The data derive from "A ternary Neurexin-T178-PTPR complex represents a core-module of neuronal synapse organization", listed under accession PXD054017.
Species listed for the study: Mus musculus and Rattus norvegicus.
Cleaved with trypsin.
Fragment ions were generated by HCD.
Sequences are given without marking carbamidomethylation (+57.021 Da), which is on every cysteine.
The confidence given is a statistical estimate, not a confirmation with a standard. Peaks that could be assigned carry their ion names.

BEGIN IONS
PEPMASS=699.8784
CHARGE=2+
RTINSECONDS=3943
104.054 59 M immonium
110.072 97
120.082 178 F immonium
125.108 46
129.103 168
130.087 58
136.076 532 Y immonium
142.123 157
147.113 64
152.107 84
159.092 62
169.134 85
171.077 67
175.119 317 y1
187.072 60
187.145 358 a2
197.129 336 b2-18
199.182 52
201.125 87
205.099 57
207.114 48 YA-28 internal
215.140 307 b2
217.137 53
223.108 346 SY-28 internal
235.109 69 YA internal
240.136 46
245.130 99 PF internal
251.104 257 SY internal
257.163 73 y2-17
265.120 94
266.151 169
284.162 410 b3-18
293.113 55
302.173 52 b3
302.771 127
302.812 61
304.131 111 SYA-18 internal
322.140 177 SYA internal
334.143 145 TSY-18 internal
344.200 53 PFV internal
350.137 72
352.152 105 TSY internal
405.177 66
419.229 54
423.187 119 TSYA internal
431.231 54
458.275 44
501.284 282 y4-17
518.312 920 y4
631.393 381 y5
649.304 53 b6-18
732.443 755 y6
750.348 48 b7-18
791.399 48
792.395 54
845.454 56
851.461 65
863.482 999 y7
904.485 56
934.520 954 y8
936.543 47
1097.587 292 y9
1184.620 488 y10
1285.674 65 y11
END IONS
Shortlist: {"LTSYAMTIPFVR": "99%"}
Elemental formula: C65H103N15O17S | Share of listed intensity explained: 80% | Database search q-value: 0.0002 | Source protein: Trifunctional enzyme subunit alpha, mitochondrial (Hadha, Q64428) | Location: 268-279 | Taxon: Rattus norvegicus | Measured neutral mass: 1397.742 Da | Residues whose order the peaks leave open: P9-V11